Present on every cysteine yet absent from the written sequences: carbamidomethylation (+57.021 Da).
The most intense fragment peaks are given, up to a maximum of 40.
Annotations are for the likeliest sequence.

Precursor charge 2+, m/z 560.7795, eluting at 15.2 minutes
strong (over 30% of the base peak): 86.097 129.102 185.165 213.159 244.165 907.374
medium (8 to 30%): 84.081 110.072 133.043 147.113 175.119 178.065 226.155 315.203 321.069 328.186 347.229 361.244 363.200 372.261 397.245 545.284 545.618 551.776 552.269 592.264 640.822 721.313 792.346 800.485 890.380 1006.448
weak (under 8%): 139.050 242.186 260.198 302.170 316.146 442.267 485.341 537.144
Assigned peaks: 147.11 y1, 244.17 y2, 372.26 y3, 485.34 y4, 800.49 y7, 321.07 b2, 537.14 b4, 129.10 y1-H2O, 226.16 y2-H2O, 133.04 a1, 551.78 parent-H2O^2+, 552.27 parent-NH3^2+, 84.08 imm. K-NH3, 86.10 imm. L/I
Assignment: CCSEVLKPK
Estimated confidence: near certain
Modifications: only the fixed ones | Formula: C46H81N13O15S2 | Calculated mass: 1119.5417 Da | Mass error: +2.5 ppm | Intensity explained: 42% | Bonds covered: 6 of 8 | Protein: Ubiquinone biosynthesis O-methyltransferase, mitochondrial (100119297, A0A7M7GD95) | Residues: 185-193 | Taxon: Nasonia vitripennis | Order not fixed by the main ion series: S3-E4
Probably co-isolated: IVDAENDSTR, 2+, precursor 560.27. Ions: 175.12 y1, 213.16 b2, 328.19 b3, 363.20 y3, 592.26 y5, 721.31 y6, 792.35 y7, 907.37 y8, 1006.45 y9

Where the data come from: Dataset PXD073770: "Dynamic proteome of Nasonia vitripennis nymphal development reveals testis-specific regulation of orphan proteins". The sample comes from Nasonia vitripennis. The peptides come from proteins digested with trypsin. Source instrument: Q Exactive HF.